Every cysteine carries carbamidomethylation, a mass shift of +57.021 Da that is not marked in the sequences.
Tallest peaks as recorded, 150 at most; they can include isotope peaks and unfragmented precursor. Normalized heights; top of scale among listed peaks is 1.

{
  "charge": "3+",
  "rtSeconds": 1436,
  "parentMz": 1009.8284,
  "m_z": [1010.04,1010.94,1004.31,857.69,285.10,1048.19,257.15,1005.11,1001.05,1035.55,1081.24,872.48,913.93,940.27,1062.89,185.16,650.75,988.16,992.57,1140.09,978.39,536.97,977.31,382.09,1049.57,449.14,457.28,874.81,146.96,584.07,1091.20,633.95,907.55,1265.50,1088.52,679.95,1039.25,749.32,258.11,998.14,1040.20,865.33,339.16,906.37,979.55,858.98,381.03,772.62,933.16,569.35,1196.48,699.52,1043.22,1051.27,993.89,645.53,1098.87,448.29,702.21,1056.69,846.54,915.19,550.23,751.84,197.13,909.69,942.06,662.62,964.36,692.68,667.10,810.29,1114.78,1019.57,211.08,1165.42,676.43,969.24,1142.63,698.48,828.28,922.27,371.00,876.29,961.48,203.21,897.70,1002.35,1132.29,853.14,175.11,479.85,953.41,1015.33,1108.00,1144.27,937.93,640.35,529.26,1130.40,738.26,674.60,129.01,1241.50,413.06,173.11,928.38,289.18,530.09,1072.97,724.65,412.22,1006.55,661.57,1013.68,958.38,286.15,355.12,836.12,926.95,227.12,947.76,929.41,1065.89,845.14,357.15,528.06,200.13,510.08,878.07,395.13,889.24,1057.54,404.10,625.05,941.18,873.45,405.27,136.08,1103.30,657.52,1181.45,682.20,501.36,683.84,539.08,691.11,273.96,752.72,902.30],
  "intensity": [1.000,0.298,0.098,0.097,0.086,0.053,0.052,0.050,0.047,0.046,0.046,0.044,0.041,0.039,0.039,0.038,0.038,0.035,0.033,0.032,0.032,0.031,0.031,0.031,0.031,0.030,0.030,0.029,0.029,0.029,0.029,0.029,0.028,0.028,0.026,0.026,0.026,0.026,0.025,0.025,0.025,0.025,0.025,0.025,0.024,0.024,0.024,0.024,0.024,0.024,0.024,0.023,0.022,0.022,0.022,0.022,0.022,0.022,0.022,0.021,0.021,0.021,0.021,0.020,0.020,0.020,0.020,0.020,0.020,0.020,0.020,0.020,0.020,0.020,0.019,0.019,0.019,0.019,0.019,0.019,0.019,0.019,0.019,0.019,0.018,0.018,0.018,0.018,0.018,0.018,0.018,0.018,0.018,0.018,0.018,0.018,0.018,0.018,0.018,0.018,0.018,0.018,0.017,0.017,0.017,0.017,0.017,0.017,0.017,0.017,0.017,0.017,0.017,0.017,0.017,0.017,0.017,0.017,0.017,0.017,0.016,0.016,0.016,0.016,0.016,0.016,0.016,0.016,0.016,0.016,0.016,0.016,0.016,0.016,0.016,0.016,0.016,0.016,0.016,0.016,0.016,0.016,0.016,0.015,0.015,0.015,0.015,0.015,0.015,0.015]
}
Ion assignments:
- 857.69: y16^2
- 285.10: b2
- 257.15: a2
- 1035.55: y19^2
- 978.39: y18^2
- 1265.50: y12
- 1142.63: y21^2
- 698.48: y7
- 175.11: y1
- 289.18: y3
- 958.38: b8
Ranking:
#1 HFNESETLDQLPLTHPEHFGNPVVGGR (confidence 90%)
Elemental formula: C134H199N39O42
Calculated mass: 3026.4635 Da
Explained intensity: 9%
Bonds covered: 9 of 26
Protein match: Hat-trick, isoform D (htk, Q9VWP5)
Protein positions: 117-143
Residues whose order the peaks leave open: H1-F2, N3-E6, T7-L8, Q10-L11, P12-H15, P16-G20, N21-V24

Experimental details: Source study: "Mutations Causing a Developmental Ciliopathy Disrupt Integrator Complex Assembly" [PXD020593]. Organisms in this study: Drosophila melanogaster and Homo sapiens. The sample: strain: S2. The digesting enzyme was trypsin. What were the spectra measured on? Orbitrap Fusion. Fragment m/z values are accurate only to about 0.5.